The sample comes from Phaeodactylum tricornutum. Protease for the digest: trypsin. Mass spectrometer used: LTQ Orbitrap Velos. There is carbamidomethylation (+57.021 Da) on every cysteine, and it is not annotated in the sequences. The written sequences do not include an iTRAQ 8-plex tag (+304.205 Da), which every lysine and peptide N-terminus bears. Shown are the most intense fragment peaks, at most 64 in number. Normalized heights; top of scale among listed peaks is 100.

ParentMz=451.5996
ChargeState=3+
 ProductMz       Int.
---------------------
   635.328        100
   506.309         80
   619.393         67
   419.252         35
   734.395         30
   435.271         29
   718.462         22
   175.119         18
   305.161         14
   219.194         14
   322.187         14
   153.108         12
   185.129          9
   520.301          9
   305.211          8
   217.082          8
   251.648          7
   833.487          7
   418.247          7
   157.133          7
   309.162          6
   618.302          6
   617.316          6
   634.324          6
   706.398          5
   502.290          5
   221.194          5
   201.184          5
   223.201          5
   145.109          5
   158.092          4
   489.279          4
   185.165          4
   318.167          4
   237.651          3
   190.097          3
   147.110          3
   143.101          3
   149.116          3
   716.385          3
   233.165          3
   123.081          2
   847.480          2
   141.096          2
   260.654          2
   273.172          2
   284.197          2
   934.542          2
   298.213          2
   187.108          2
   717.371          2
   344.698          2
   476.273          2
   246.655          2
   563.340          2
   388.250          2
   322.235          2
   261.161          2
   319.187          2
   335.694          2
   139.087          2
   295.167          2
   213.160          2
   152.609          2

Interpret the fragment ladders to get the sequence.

Precursor neutral mass is 1351.777 Da (m/z 451.5996, charge state 3+).

y-ion ladder, read starting at the C-terminus, from H2O plus a proton (19.018):
y1 175.119: +156.101 = R
y2 322.187: +147.068 = F
y3 435.271: +113.084 = L/I
y4 506.309: +71.038 = A
y5 619.393: +113.084 = L/I
y6 718.462: +99.069 = V
y7 833.487: +115.025 = D
y8 934.542: +101.055 = T
Interval from the last y ion to the full peptide (MH+): 418.24 = N with the terminal +304.21

b-ion series, N-terminus onward, starting at 1.007 (a proton):
b1 419.252: +418.245 = N with the terminal +304.21
b2 520.301: +101.049 = T
b3 635.328: +115.027 = D
b4 734.395: +99.067 = V
b5 847.480: +113.085 = L/I

Peptide: NTDVLALFR | calculated mass: 1351.777 Da. Telling L from I takes more than these masses.

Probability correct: 99%
What each peak is: 175.119 = y1, 322.187 = y2, 435.271 = y3, 506.309 = y4, 619.393 = y5, 718.462 = y6, 833.487 = y7, 934.542 = y8, 419.252 = b1, 520.301 = b2, 635.328 = b3, 734.395 = b4, 847.480 = b5, 158.092 = y1-NH3, 305.161 = y2-NH3, 418.247 = y3-NH3, 489.279 = y4-NH3, 502.290 = b2-H2O, 617.316 = b3-H2O, 618.302 = b3-NH3, 716.385 = b4-H2O, 717.371 = b4-NH3, 706.398 = a4, 157.133 = LA-CO internal, 185.129 = LA internal, 185.165 = VL-CO internal, 213.160 = VL internal, 217.082 = TD internal, 233.165 = LF-CO internal, 261.161 = LF internal, 284.197 = VLA internal, 298.213 = LAL internal, 305.211 = cleaved tag